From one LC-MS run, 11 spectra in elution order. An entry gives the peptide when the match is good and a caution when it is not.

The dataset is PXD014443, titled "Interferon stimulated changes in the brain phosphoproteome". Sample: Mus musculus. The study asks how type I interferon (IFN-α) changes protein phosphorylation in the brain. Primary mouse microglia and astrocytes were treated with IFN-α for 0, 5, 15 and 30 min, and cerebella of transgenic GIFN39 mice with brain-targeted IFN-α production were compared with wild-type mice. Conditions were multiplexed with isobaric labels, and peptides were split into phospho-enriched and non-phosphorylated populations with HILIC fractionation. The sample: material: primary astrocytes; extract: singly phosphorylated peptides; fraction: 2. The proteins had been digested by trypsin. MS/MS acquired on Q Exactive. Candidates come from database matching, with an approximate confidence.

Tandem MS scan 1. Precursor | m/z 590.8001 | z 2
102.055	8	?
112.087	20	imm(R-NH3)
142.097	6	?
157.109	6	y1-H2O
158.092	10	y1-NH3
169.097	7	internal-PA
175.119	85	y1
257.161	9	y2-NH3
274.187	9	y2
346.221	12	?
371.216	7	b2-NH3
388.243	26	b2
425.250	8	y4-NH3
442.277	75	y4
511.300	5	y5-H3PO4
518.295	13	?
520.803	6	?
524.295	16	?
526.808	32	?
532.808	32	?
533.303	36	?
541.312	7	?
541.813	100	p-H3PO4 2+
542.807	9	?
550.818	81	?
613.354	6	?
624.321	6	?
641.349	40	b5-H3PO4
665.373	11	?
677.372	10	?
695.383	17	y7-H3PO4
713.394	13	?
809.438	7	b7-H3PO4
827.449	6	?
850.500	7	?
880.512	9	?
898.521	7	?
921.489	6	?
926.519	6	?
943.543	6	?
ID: [+144.1021]-SRPSS[+79.9663]PAVR (firm)

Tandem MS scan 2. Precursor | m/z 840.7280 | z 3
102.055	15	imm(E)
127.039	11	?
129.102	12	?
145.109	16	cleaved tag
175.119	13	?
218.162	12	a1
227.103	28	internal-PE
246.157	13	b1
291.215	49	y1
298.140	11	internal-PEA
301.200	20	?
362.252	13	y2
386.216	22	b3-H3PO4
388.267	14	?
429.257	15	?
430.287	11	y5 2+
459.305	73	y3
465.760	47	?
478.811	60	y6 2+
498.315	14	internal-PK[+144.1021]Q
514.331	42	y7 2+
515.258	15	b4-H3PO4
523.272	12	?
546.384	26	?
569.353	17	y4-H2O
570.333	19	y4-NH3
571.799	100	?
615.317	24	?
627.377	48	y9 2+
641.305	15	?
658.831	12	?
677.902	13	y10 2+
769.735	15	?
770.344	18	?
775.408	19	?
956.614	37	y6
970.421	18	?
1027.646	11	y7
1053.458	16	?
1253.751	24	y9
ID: [+144.1021]-TAS[+79.9663]EGS[+79.9663]EAETPEAPK[+144.1021]QPAK[+144.1021] (fair); else [+144.1021]-TAS[+79.9663]EGSEAET[+79.9663]PEAPK[+144.1021]QPAK[+144.1021] (speculative)
The site of the modification is ambiguous.

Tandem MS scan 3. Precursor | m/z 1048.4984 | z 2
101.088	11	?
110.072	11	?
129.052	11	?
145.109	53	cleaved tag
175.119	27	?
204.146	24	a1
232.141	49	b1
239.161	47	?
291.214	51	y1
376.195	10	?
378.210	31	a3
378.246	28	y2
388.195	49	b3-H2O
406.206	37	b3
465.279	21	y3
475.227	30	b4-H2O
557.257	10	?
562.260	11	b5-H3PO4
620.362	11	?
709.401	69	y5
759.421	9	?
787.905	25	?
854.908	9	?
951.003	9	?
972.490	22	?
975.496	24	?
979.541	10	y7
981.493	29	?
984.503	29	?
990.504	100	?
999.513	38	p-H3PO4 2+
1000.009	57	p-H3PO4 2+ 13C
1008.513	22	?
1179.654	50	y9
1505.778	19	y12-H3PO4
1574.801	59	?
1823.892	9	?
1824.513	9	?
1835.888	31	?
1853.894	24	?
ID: [+144.1021]-SSSSS[+79.9663]QESLNRPFSSK[+144.1021] (fair); else [+144.1021]-SSSS[+79.9663]SQESLNRPFSSK[+144.1021] (speculative)
The site of the modification is ambiguous.

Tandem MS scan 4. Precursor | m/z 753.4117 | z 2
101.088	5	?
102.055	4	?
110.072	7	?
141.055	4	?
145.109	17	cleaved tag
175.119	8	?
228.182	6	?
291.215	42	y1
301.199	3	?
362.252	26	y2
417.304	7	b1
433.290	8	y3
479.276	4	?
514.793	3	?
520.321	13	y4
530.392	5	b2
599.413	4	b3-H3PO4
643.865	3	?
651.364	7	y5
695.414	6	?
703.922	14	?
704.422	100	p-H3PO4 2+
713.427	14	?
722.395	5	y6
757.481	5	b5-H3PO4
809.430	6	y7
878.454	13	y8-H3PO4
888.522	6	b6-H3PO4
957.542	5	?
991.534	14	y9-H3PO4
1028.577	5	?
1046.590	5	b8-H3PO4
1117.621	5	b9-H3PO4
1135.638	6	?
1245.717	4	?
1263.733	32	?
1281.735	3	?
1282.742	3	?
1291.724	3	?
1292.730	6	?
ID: [+144.1021]-K[+144.1021]LS[+79.9663]SAMSAAK[+144.1021] (firm)

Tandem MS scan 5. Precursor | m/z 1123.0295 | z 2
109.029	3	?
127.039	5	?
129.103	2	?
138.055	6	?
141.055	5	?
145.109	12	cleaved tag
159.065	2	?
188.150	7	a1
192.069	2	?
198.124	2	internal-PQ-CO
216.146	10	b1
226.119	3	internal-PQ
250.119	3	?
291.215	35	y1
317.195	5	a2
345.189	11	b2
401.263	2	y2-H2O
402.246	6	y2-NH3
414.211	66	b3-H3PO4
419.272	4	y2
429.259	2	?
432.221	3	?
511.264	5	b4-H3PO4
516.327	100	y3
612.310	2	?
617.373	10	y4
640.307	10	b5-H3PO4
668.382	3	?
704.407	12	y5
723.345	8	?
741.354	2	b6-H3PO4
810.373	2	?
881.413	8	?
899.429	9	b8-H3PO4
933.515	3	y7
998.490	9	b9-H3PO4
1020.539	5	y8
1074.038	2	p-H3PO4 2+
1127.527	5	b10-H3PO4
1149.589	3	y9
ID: [+144.1021]-AES[+79.9663]PETSAVESTQSTPQK[+144.1021] (good)

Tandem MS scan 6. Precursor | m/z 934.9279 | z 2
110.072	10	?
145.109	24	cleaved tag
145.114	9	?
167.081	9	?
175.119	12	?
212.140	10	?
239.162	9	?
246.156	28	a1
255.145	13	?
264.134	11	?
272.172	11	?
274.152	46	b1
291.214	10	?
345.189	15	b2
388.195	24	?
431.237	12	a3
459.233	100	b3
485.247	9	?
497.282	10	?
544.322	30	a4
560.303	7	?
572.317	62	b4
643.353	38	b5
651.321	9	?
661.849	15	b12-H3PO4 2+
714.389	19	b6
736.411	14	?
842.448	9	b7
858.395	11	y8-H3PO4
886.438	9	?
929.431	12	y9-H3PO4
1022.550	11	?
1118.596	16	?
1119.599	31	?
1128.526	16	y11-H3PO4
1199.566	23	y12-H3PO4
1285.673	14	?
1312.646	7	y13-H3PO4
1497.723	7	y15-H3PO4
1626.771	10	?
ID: [+144.1021]-EANLAAQAPRSS[+79.9663]VSED (tentative); else [+144.1021]-EANLAAQAPRS[+79.9663]SVSED (speculative)
The site of the modification is ambiguous.

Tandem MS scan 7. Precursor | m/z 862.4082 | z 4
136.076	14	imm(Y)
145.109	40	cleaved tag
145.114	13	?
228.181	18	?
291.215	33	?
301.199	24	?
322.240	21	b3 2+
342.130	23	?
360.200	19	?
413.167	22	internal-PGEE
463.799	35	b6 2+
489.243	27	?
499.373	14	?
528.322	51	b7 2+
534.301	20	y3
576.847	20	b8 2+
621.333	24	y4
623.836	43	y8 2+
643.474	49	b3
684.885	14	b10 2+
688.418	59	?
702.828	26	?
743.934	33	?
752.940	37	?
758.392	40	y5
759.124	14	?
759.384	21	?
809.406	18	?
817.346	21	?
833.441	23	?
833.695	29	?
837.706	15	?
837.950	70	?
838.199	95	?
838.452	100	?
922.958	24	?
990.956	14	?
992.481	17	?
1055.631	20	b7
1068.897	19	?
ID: [+144.1021]-LLK[+144.1021]PGEEPSEY[+79.9663]TDEEDTK[+144.1021]DHSK[+144.1021]QD (tentative); else [+144.1021]-LLK[+144.1021]PGEEPSEYT[+79.9663]DEEDTK[+144.1021]DHSK[+144.1021]QD (speculative)
The site of the modification is ambiguous.

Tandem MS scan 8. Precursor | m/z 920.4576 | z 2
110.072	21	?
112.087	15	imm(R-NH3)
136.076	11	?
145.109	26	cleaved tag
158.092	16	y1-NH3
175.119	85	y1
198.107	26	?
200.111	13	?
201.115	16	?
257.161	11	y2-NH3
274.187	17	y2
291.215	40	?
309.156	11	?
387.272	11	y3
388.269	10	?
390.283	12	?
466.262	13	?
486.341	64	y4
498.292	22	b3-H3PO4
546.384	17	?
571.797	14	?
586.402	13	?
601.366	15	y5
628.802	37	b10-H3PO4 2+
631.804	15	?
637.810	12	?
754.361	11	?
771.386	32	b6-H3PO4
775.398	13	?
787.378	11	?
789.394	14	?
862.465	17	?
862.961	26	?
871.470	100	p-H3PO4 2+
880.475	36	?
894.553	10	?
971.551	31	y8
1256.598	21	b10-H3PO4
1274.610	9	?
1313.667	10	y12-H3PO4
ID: [+144.1021]-RQS[+79.9663]GTDLQEDVIVR (tentative); else [+144.1021]-RQSGT[+79.9663]DLQEDVIVR (tentative)
The site of the modification is ambiguous.

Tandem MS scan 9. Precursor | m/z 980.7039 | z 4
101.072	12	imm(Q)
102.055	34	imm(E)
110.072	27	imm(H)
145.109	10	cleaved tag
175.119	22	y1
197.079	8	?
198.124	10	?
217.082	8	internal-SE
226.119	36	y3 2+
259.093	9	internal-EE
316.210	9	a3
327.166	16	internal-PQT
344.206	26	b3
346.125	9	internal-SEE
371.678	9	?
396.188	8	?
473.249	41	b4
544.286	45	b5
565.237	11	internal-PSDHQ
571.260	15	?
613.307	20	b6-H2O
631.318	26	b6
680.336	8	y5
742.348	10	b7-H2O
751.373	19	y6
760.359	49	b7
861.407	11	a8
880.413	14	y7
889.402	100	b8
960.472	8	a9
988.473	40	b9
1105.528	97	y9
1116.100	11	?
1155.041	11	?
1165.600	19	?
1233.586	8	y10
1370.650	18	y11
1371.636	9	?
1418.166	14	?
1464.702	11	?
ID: [+144.1021]-AGAEASEEVPQTSLSSARPGT[+79.9663]PSDHQPQEATQFER (speculative); else [+144.1021]-AGAEASEEVPQTS[+79.9663]LSSARPGTPSDHQPQEATQFER (speculative); else [+144.1021]-AGAEASEEVPQTSLSSARPGTPS[+79.9663]DHQPQEATQFER (speculative); else [+144.1021]-AGAEASEEVPQTSLSS[+79.9663]ARPGTPSDHQPQEATQFER (speculative)
The site of the modification is ambiguous.

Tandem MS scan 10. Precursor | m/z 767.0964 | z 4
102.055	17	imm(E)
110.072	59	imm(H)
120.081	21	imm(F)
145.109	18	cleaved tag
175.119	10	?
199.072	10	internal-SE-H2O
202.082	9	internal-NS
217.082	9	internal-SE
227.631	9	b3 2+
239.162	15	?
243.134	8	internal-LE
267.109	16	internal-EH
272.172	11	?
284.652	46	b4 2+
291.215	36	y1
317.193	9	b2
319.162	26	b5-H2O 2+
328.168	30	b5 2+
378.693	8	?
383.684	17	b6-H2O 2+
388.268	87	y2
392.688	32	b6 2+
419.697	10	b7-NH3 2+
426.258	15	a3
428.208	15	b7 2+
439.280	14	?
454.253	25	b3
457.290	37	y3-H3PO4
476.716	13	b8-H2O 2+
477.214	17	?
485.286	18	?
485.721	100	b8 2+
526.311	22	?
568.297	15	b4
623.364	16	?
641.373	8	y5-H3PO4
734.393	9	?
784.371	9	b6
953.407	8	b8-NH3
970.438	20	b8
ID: [+144.1021]-TAHNSEADLEESFNEHELEPSS[+79.9663]PK[+144.1021] (good)

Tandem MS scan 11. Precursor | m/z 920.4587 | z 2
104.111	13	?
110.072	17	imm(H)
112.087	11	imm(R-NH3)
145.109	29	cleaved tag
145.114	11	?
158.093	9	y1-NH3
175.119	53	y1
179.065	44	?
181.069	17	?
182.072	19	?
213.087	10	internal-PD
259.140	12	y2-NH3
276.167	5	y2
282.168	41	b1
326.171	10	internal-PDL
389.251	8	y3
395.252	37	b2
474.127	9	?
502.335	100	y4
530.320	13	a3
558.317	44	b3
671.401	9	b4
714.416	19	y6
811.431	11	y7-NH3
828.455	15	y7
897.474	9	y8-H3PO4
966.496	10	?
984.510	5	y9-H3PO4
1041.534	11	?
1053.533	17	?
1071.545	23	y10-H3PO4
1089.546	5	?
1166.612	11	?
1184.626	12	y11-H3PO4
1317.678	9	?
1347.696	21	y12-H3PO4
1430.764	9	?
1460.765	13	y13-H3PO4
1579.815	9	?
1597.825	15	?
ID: [+144.1021]-HLYISSS[+79.9663]NPDLITR (good); else [+144.1021]-HLYISS[+79.9663]SNPDLITR (speculative)
The site of the modification is ambiguous.